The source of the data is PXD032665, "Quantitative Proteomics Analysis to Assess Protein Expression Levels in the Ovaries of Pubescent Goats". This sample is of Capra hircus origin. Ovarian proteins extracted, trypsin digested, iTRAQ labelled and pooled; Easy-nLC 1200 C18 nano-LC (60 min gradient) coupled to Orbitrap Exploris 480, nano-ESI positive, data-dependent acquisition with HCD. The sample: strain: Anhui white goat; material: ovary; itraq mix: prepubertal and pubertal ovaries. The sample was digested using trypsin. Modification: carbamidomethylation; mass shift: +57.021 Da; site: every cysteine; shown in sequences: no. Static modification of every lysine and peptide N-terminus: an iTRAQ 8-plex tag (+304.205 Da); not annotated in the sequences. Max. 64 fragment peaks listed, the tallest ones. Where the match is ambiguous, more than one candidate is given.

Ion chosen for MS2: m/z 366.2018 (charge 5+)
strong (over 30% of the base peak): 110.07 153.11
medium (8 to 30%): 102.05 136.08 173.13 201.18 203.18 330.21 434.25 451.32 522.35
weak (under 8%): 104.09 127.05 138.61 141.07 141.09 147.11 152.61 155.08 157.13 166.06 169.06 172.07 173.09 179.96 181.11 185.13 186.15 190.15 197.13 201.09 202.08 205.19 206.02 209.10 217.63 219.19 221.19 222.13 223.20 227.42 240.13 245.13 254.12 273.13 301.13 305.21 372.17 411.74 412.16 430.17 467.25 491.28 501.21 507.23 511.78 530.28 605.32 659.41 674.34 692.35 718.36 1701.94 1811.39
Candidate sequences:
1) EGGGSLAEYHAK - near certain
Formula: C66[13C]14H127N21[15N]2O25
Calculated mass: 1825.9784 Da
Mass error: -3.2 ppm
Backbone bonds with an ion: 9 of 11
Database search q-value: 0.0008
Measured neutral mass: 1825.973 Da
Stretches of unproven order: A7-E8
Peak assignments:
- 102.05: imm E
- 110.07: imm H
- 136.08: imm Y
- 172.07: internal-GGG
- 202.08: internal-GGS
- 305.21: tag ion
- 330.21: y3^2
- 411.74: y4^2
- 412.16: internal-EYH-18
- 430.17: internal-EYH
- 434.25: b1
- 451.32: y1
- 467.25: y5-18^2
- 491.28: b2
- 501.21: internal-AEYH
- 511.78: y6^2
- 522.35: y2
- 530.28: b3-18
- 605.32: b4
- 659.41: y3
- 674.34: b5-18
- 692.35: b5